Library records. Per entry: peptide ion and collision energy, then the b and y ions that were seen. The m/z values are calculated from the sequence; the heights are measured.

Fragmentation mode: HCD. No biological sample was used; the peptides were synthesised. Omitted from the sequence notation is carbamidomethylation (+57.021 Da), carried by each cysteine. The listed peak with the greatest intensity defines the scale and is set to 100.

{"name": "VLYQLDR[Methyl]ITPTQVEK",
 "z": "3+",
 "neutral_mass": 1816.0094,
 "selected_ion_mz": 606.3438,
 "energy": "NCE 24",
 "mz": [213.160, 351.195, 376.223, 451.758, 508.300, 543.319, 558.824, 600.833, 657.375, 657.874, 701.383, 721.404, 721.904, 802.936, 859.478],
 "rel_int": [16, 3, 2, 2, 2, 1, 5, 5, 11, 5, 12, 18, 9, 100, 14],
 "annotation": ["b2", "y6++", "b3", "b7++", "b8++", "y9++", "b9++", "y10++", "y11++", "b11++", "y6", "y12++", "b12++", "y13++", "y14++"]}

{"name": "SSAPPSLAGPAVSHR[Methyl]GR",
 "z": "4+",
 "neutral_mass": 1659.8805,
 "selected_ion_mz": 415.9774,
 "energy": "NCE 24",
 "mz": [175.071, 298.507, 313.678, 317.514, 341.193, 343.161, 363.212, 378.888, 398.730, 440.249, 447.257, 472.600, 475.768, 511.286, 527.246, 567.828, 611.344, 640.330, 659.871, 708.397],
 "rel_int": [5, 32, 2, 14, 5, 4, 5, 1, 13, 7, 59, 43, 100, 96, 12, 14, 9, 19, 22, 2],
 "annotation": ["b2", "y8+++", "y5++", "y9+++", "y10+++", "b4", "y6++", "y11+++", "y7++", "y13+++", "y8++", "y14+++", "y9++", "y10++", "b6", "y11++", "y12++", "b7", "y13++", "y14++"]}

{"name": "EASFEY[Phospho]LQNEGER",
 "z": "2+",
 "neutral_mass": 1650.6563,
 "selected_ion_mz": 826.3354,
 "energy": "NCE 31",
 "mz": [175.119, 201.087, 288.119, 304.162, 361.183, 490.226, 564.230, 604.269, 682.780, 732.327, 807.260, 845.411, 920.344, 1088.441, 1217.483, 1364.552, 1451.584],
 "rel_int": [25, 15, 14, 4, 47, 23, 3, 76, 11, 78, 4, 94, 3, 100, 60, 19, 17],
 "annotation": ["y1", "b2", "b3", "y2", "y3", "y4", "b5", "y5", "y10++", "y6", "b6", "y7", "b7", "y8", "y9", "y10", "y11"]}

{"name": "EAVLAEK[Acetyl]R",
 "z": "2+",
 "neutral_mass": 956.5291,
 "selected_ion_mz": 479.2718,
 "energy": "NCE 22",
 "mz": [175.119, 201.087, 273.156, 300.155, 329.698, 345.224, 379.232, 413.239, 474.267, 484.277, 545.304, 658.388, 757.457, 828.494],
 "rel_int": [4, 26, 1, 27, 23, 10, 16, 6, 44, 3, 100, 69, 17, 1],
 "annotation": ["y1", "b2", "y4++", "b3", "y5++", "y2", "y6++", "b4", "y3", "b5", "y4", "y5", "y6", "y7"]}

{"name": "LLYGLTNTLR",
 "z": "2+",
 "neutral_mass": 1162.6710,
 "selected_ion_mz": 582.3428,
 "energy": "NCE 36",
 "mz": [175.119, 227.175, 288.203, 389.251, 447.260, 503.294, 604.341, 717.425, 774.447, 775.435, 937.510, 1050.594],
 "rel_int": [12, 25, 4, 2, 2, 9, 32, 14, 72, 12, 100, 9],
 "annotation": ["y1", "b2", "y2", "y3", "b4", "y4", "y5", "y6", "y7", "b7", "y8", "y9"]}

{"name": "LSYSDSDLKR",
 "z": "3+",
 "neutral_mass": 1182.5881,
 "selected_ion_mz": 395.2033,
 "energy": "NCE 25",
 "mz": [175.119, 201.123, 208.653, 303.214, 309.682, 367.196, 410.712, 416.298, 492.243, 531.325, 535.759, 618.357, 733.384, 820.416],
 "rel_int": [11, 22, 10, 5, 14, 11, 60, 11, 88, 8, 100, 25, 32, 86],
 "annotation": ["y1", "b2", "y3++", "y2", "y5++", "y6++", "y7++", "y3", "y8++", "y4", "y9++", "y5", "y6", "y7"]}

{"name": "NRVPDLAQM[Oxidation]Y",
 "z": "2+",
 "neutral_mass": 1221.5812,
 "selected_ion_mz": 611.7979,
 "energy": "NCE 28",
 "mz": [182.081, 271.151, 329.117, 348.195, 370.220, 383.714, 447.743, 457.175, 467.272, 521.261, 528.212, 582.299, 641.296, 695.383, 766.421, 853.376, 894.479, 952.444, 1041.515],
 "rel_int": [15, 14, 73, 4, 33, 33, 36, 15, 3, 52, 7, 40, 2, 54, 84, 14, 100, 3, 10],
 "annotation": ["y1", "b2", "y2", "b6++", "b3", "b7++", "b8++", "y3", "b4", "b9++", "y4", "b5", "y5", "b6", "b7", "y7", "b8", "y8", "b9"]}

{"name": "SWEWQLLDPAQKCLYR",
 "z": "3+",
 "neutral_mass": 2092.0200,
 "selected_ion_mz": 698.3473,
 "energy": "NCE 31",
 "mz": [175.119, 274.119, 338.182, 370.200, 403.161, 434.229, 451.266, 469.747, 518.274, 575.787, 589.241, 611.297, 632.329, 688.871, 739.392, 752.901, 830.383, 845.940, 867.451, 910.462, 938.488, 1003.501, 1035.540, 1150.567, 1263.651, 1376.735, 1504.794],
 "rel_int": [10, 70, 3, 1, 23, 2, 3, 4, 100, 15, 3, 14, 16, 33, 12, 17, 2, 22, 11, 19, 7, 1, 78, 27, 18, 10, 1],
 "annotation": ["y1", "b2", "y2", "y5++", "b3", "y6++", "y3", "y7++", "y8++", "y9++", "b4", "y4", "y10++", "y11++", "y5", "y12++", "b6", "y13++", "y6", "y14++", "y7", "y15++", "y8", "y9", "y10", "y11", "y12"]}

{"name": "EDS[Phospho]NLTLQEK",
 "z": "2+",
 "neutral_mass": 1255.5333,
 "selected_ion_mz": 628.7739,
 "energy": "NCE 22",
 "mz": [147.113, 245.077, 276.155, 404.214, 412.075, 506.739, 517.298, 526.118, 564.253, 618.346, 639.202, 731.430, 845.473, 853.334, 981.392, 1012.471, 1110.435],
 "rel_int": [11, 6, 28, 44, 2, 1, 54, 3, 2, 100, 5, 19, 5, 1, 2, 10, 1],
 "annotation": ["y1", "b2", "y2", "y3", "b3", "y8++", "y4", "b4", "y9++", "y5", "b5", "y6", "y7", "b7", "b8", "y8", "b9"]}

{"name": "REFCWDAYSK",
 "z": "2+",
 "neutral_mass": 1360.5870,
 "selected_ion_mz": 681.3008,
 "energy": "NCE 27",
 "mz": [147.113, 234.145, 286.151, 390.168, 397.208, 433.219, 447.682, 468.245, 483.200, 564.732, 583.272, 593.250, 608.248, 769.352, 779.329, 894.356, 929.382, 965.393, 1076.451, 1128.457, 1205.493, 1215.489],
 "rel_int": [38, 100, 4, 3, 30, 5, 11, 67, 11, 4, 8, 14, 8, 4, 8, 83, 2, 60, 2, 59, 3, 26],
 "annotation": ["y1", "y2", "b2", "b5++", "y3", "b3", "b6++", "y4", "b7++", "b8++", "y5", "b4", "b9++", "y6", "b5", "b6", "y7", "b7", "y8", "b8", "y9", "b9"]}

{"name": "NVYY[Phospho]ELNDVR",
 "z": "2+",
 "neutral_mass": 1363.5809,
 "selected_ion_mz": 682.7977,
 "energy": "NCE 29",
 "mz": [175.119, 214.119, 274.187, 377.182, 389.214, 503.257, 576.242, 616.341, 620.212, 625.776, 745.384, 749.254, 862.338, 988.414, 1151.477],
 "rel_int": [8, 27, 36, 10, 4, 14, 42, 13, 3, 4, 21, 3, 1, 49, 100],
 "annotation": ["y1", "b2", "y2", "b3", "y3", "y4", "y8++", "y5", "b4", "y9++", "y6", "b5", "b6", "y7", "y8"]}

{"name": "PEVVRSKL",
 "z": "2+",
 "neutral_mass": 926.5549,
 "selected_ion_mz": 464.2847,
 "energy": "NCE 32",
 "mz": [132.102, 227.103, 260.197, 326.171, 347.229, 351.237, 398.737, 415.758, 503.330, 581.341, 602.398, 701.467, 830.509],
 "rel_int": [9, 53, 1, 9, 2, 2, 16, 2, 9, 3, 34, 100, 98],
 "annotation": ["y1", "b2", "y2", "b3", "y3", "y6++", "b7++", "y7++", "y4", "b5", "y5", "y6", "y7"]}